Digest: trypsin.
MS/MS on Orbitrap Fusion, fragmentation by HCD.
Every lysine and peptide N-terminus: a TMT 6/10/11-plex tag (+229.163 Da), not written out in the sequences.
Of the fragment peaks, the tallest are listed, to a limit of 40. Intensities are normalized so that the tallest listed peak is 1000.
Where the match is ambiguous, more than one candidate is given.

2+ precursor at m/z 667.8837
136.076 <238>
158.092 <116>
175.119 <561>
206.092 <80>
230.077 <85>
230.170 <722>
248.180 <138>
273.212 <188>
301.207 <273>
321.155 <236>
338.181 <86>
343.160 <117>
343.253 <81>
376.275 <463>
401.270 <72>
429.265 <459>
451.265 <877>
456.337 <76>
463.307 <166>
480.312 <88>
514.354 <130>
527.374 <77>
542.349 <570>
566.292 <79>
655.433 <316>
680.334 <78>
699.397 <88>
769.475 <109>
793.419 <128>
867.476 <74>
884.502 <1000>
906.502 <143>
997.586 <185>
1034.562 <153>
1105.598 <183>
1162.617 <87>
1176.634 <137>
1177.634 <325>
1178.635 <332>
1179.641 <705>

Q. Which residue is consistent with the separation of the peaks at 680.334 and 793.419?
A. The step is 113.085; leucine or isoleucine (L/I) has residue mass 113.084 and matches it.

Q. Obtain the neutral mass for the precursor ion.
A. 1333.753 Da [(m/z − 1.00728) × 2].

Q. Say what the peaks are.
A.
175.119 → y1
338.181 → y2
451.265 → y3
566.292 → y4
680.334 → y5
793.419 → y6
906.502 → y7
1034.562 → y8
301.207 → b1
429.265 → b2
542.349 → b3
655.433 → b4
769.475 → b5
884.502 → b6
997.586 → b7
158.092 → y1-NH3
321.155 → y2-NH3
867.476 → b6-NH3
273.212 → a1
401.270 → a2
514.354 → a3
230.077 → int(ND)
343.160 → int(IND)
136.076 → immonium Y
230.170 → tag ion

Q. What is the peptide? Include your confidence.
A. AQLINDLYR
P(correct): 99%

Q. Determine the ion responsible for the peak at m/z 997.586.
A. m/z 997.586 represents b7, namely the first 7 residues (AQLINDL), charge 1+.

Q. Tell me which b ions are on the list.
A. b1, b2, b3, b4, b5, b6 and b7.

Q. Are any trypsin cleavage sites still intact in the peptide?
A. Zero missed sites.

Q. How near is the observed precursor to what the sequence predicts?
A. -2.1 ppm, based on a calculated m/z of 667.8851.